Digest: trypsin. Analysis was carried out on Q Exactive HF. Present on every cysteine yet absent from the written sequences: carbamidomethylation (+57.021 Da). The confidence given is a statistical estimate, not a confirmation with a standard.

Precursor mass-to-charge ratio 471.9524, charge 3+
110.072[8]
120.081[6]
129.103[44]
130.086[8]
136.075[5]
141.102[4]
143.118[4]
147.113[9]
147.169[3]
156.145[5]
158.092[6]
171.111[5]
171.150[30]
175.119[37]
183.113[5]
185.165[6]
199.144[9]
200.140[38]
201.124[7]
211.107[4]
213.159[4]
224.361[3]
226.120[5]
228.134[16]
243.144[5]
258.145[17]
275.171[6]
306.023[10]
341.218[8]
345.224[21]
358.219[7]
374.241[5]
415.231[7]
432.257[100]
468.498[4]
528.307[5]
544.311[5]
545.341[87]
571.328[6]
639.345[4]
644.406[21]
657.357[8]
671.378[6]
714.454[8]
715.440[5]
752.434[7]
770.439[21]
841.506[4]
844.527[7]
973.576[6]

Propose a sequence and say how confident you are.
VVNKESLVISGLR (confidence 99%)

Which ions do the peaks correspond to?
143.12 is internal-GL-CO, 158.09 is y1-NH3, 171.11 is internal-GL, 171.15 is a2, 175.12 is y1, 183.11 is internal-SL-H2O, 185.17 is internal-LV-CO, 199.14 is b2, 201.12 is internal-SL, 213.16 is internal-LV, 243.14 is internal-NK, 258.15 is internal-KE, 345.22 is y3, 415.23 is y4-NH3, 432.26 is y4, 528.31 is y5-NH3, 545.34 is y5, 639.35 is b6-H2O, 644.41 is y6, 657.36 is b6, 752.43 is b7-H2O, 770.44 is b7, 844.53 is y8, 973.58 is y9

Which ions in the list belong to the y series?
y1, y3, y4, y5, y6, y8 and y9.

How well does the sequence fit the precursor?
The calculated m/z is 471.9523, so the error is +0.2 ppm.